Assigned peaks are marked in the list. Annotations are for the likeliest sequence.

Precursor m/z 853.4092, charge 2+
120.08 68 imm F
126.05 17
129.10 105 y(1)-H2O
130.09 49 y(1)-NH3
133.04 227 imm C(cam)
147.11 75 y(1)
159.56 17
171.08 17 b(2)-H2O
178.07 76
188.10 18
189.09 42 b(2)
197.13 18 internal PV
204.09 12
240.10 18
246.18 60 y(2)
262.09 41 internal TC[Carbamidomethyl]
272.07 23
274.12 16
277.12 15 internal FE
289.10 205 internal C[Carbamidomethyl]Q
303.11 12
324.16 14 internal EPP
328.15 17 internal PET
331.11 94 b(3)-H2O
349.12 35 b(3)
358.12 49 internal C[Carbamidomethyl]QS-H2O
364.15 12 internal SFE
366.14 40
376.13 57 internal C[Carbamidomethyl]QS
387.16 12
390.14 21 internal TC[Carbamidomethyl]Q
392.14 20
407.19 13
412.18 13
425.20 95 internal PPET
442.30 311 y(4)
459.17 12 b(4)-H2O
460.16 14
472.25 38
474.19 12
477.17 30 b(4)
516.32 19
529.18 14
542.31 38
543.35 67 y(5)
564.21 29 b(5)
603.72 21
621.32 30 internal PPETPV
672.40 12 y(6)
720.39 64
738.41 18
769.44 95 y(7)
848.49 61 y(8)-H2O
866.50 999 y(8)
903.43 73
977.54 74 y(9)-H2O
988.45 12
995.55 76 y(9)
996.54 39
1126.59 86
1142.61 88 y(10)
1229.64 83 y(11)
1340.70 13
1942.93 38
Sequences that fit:
* STC[Carbamidomethyl]QSFEPPETPVVK: 99%
Formula: C74H116N18O26S | Error: +0.6 ppm | Share of listed intensity explained: 80% | Bonds covered: 12 of 14 | From protein: Macrophage colony-stimulating factor 1 (CSF1, P09603) | Location: 256-270 | Species: Homo sapiens | Stretches of unproven order: S1-T2, P12-V13

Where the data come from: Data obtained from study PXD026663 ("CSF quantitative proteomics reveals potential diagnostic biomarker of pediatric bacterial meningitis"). Sample origin: Homo sapiens. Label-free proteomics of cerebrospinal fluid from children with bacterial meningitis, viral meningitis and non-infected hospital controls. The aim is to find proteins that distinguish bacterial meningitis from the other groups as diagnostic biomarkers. Sample details: material: cerebrospinal fluid. Digestion was done with trypsin. Mass spectrometer used: Q Exactive. These are deconvoluted peaks, so an ion of higher charge, the precursor included, can appear at its 1+ m/z.